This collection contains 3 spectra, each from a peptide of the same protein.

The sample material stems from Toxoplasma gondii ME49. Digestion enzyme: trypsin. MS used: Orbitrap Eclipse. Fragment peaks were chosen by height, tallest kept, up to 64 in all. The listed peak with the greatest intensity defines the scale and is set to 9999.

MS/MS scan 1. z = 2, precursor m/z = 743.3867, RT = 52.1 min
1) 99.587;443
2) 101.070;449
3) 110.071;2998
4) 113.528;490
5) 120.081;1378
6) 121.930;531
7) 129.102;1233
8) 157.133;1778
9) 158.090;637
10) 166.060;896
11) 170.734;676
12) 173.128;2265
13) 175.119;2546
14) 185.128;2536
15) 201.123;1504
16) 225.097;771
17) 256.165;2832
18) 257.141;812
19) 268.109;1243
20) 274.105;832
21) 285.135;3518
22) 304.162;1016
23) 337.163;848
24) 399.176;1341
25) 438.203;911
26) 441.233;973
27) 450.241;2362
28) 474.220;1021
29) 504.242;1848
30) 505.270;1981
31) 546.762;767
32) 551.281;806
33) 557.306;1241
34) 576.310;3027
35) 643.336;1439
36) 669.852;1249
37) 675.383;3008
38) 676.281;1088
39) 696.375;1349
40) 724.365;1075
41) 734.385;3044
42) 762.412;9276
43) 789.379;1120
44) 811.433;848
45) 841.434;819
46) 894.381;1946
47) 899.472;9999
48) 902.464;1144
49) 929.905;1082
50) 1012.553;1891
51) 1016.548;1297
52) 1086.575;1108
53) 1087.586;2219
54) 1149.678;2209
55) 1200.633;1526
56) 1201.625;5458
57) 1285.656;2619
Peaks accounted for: 175.119: y1 +R; 505.270: y5; 576.310: y6 +A; 675.383: y7 +V; 762.412: y8 +S; 899.472: y9 +H; 450.241: y9(2+); 1012.553: y10 +L; 557.306: y11(2+) +T; 1285.656: y13 +GD; 643.336: y13(2+); 201.123: b2 +SL; 474.220: b5 +GDT; 724.365: b7 +LH; 158.090: y1-NH3; 441.233: y9-H2O(2+); 173.128: a2; 734.385: precursor-H2O(2+); 225.097: internal-HS; 274.105: internal-GDT; 110.071: imm(H)
First choice: SLGDTLHSVATAGTR - near certain

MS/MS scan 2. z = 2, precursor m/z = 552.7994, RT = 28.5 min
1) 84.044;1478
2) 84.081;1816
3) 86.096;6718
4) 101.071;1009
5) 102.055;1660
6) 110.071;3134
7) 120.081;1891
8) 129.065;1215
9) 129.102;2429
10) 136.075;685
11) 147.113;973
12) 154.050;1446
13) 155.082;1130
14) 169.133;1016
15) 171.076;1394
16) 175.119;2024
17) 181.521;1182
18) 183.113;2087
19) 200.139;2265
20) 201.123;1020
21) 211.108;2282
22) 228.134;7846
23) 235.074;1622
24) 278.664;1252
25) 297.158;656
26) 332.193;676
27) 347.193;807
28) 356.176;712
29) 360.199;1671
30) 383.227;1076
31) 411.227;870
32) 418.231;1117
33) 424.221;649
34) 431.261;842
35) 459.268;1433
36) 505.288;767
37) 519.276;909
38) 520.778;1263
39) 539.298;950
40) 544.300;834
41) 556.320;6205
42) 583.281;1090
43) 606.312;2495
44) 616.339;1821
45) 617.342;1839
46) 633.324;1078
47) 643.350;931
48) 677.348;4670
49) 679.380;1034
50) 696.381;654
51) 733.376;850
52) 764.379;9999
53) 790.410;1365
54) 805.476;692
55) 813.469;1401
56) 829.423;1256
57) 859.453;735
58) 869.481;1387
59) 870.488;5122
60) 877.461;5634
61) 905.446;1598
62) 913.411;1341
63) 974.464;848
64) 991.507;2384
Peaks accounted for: 147.113: y1 +K; 347.193: y3 +AE; 418.231: y4 +A; 519.276: y5 +T; 606.312: y6 +S; 677.348: y7 +A; 764.379: y8 +S; 877.461: y9 +L; 991.507: y10 +N; 228.134: b2 +LN; 129.102: y1-H2O; 859.453: y9-H2O; 211.108: b2-NH3; 411.227: b4-NH3; 200.139: a2; 183.113: internal-LS-H2O; 201.123: internal-LS; 84.044: imm(E-H2O); 84.081: imm(K-NH3); 86.096: imm(L/I); 102.055: imm(E)
First choice: LNLSASTAAEK - near certain

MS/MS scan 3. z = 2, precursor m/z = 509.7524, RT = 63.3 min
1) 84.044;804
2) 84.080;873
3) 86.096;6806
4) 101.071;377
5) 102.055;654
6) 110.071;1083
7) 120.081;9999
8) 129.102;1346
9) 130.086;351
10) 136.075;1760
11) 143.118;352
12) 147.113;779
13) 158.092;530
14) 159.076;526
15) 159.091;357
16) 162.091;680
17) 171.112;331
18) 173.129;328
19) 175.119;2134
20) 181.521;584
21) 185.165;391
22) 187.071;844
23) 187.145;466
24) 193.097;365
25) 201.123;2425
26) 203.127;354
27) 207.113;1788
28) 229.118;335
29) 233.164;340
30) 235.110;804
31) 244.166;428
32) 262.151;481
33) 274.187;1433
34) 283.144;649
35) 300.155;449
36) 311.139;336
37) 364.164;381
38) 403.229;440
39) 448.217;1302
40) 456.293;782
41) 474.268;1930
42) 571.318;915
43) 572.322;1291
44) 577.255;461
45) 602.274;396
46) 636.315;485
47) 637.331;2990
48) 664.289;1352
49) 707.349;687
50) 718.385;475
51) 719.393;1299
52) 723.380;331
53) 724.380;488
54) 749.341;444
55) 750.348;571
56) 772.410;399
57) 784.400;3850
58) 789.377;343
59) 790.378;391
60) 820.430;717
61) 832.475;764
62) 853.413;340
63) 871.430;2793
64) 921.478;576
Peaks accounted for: 175.119: y1 +R; 274.187: y2 +V; 403.229: y3 +E; 474.268: y4 +A; 637.331: y5 +Y; 784.400: y6 +F; 871.430: y7 +S; 235.110: b2 +FS; 158.092: y1-NH3; 853.413: y7-H2O; 364.164: b3-H2O; 207.113: a2; 201.123: internal-EV-CO; 229.118: internal-EV; 283.144: internal-FY-CO; 300.155: internal-AEV; 311.139: internal-FY; 84.044: imm(E-H2O); 102.055: imm(E); 120.081: imm(F); 136.075: imm(Y)
First choice: FSFYAEVR - near certain

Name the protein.
Uncharacterized protein (TGME49_269290, S8GIN8).